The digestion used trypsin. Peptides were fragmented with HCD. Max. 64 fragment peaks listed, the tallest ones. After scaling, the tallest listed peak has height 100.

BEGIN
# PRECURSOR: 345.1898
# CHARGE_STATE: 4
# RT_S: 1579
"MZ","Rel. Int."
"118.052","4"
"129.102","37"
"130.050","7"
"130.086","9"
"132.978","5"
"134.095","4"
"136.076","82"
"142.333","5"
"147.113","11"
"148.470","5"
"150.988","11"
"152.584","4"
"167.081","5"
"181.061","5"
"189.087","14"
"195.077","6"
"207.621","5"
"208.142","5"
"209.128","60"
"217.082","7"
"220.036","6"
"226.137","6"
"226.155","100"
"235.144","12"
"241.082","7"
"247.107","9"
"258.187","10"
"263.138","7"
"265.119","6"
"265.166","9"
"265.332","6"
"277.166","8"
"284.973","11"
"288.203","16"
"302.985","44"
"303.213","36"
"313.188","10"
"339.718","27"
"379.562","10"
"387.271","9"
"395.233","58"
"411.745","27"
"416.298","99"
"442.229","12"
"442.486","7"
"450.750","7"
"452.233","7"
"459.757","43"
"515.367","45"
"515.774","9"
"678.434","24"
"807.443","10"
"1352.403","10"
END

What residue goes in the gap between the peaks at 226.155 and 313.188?
The interval measures 87.033 and matches serine (S), residue mass 87.032.

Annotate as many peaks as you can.
y1-H2O at 129.102, y1-NH3 at 130.086, imm. Y at 136.076, y1 at 147.113, internal SE-CO at 189.087, b2-H2O at 208.142, b2-NH3 at 209.128, internal SE at 217.082, b2 at 226.155, internal YV-CO at 235.144, y4²⁺ at 258.187, internal YV at 263.138, y2 at 303.213, b3 at 313.188, y5²⁺ at 339.718, y6-H2O²⁺ at 395.233, y3 at 416.298, b4 at 442.229, y7-H2O²⁺ at 459.757, y4 at 515.367, y5 at 678.434

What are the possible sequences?
KPSEEEYVIRK
How sure: very strong

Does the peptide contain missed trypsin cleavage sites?
It contains 1, located after R10.

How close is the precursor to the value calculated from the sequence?
Theory gives m/z 345.1898; the error is then +0.1 ppm.

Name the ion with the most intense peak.
m/z 226.155 is due to b2, that is, the first 2 residues (KP), charge 1+.